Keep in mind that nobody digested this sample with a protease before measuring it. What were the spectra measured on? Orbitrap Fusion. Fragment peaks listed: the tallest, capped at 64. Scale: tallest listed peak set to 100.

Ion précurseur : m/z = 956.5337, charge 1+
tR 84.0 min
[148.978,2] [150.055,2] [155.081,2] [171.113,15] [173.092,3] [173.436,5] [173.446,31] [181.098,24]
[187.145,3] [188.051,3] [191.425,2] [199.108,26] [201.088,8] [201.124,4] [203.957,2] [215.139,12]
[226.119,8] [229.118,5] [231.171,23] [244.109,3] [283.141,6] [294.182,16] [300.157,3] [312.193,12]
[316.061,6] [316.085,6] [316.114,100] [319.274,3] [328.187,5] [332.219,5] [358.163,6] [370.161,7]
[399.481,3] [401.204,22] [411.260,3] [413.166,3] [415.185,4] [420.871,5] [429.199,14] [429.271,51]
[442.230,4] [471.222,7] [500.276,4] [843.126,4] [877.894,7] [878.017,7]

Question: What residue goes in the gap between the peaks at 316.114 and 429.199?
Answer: Gap: 113.085 | Match: leucine or isoleucine (L/I) | Residue mass: 113.084

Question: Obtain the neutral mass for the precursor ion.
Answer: From (m/z − 1.00728) × 1 we get 955.526 Da.

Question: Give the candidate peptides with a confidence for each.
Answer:
- AEDLVPTLV	99%

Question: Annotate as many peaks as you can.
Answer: 171.11 is internal PT-CO | 173.09 is a2 | 181.10 is internal PT-H2O | 187.15 is internal TL-CO | 199.11 is internal PT | 201.09 is b2 | 201.12 is internal DL-CO | 215.14 is internal TL | 229.12 is internal DL | 231.17 is y2 | 294.18 is internal PTL-H2O | 312.19 is internal PTL | 316.11 is b3 | 328.19 is internal DLV | 332.22 is y3 | 358.16 is internal EDL | 401.20 is a4 | 411.26 is y4-H2O | 429.20 is b4 | 429.27 is y4